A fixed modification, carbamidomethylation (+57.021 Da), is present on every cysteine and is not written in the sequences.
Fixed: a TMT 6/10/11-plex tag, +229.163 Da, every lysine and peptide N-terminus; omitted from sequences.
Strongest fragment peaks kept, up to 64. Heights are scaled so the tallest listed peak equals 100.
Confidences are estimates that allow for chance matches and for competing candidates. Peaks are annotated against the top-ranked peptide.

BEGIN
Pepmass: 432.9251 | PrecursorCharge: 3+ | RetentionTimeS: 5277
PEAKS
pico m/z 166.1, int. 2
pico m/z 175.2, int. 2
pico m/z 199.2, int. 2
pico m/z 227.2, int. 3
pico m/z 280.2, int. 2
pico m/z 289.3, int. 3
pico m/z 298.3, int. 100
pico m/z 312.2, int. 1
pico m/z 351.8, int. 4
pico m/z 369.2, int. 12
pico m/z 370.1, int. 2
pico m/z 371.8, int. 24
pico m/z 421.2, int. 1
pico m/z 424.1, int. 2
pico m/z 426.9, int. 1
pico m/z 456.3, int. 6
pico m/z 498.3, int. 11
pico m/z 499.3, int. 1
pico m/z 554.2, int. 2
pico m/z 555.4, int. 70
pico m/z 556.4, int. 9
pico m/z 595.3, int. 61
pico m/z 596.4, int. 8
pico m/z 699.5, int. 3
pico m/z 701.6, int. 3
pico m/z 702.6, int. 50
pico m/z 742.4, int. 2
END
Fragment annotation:
298.3 → y5++
555.4 → b3
595.3 → y5
702.6 → b4
371.8 → y6++
369.2 → y3
498.3 → y4
556.4 → b3 isotope
596.4 → y5 isotope
456.3 → b2
351.8 → b4++
289.3 → y5-H2O++
175.2 → y1
742.4 → y6
370.1 → y3 isotope
499.3 → y4 isotope
312.2 → y2
Match: LLVFPEGHR
Estimated confidence: 0.99
Could also be: none close
Modified residues: only the fixed ones | Chemical formula: C58[13C]4H98N15[15N]O14 | Precursor error: -1.4 ppm | Share of listed intensity explained: 94% | Cleavages seen: 7 of 8 | Source protein: Phospholipid/glycerol acyltransferase domain-containing protein (PAPYR_51, A0ABQ8UUR6) | Protein's organism: Paratrimastix pyriformis | Measured neutral mass: 1295.753 Da | Residues the ladder does not order: L1-L2

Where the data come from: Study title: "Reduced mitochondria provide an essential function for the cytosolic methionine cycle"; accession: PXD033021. This sample is of Paratrimastix pyriformis origin. Recorded for this sample: material: cells; tmt channels: differential centrifugation subcellular fractions (LOPIT). Enzyme used for proteolysis: trypsin. Spectra were acquired by CID fragmentation; the instrument was Orbitrap Fusion. Fragment tolerance: 0.5 m/z.